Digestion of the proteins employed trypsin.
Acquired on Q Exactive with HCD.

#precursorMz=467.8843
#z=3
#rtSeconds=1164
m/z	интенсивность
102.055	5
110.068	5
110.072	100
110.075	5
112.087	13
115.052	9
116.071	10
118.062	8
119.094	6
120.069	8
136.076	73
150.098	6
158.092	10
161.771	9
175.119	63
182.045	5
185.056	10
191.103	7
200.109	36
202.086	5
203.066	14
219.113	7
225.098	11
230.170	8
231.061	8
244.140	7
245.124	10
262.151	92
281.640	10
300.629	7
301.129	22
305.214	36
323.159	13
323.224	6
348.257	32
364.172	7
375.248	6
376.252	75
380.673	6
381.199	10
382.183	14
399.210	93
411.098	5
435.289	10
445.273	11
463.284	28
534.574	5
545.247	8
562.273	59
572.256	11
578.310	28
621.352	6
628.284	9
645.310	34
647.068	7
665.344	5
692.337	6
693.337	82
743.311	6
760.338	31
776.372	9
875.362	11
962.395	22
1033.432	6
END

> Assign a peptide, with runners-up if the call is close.
1. (tmtpro)-ASN(deam)DM(ox)YHSR, 0.99

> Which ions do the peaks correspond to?
110.072 is imm(H), 112.087 is imm(R-NH3), 136.076 is imm(Y), 158.092 is y1-NH3+, 175.119 is y1+, 185.056 is internal-SN(deam)-H2O, 191.103 is y3-H2O++, 200.109 is y3++, 203.066 is internal-SN(deam), 225.098 is internal-HS, 231.061 is internal-N(deam)D, 244.140 is y2-H2O+, 245.124 is y2-NH3+, 262.151 is y2+, 281.640 is y4++, 301.129 is internal-YH, 305.214 is intact tag, 348.257 is a1+, 376.252 is b1+, 381.199 is y3-H2O+, 382.183 is y3-NH3+, 399.210 is y3+, 435.289 is a2+, 445.273 is b2-H2O+, 463.284 is b2+, 545.247 is y4-NH3+, 562.273 is y4+, 578.310 is b3+, 645.310 is y5-CH4SO+, 665.344 is a4+, 693.337 is b4+, 760.338 is y6-CH4SO+, 776.372 is b5-CH4SO+, 875.362 is y7-CH4SO+, 962.395 is y8-CH4SO+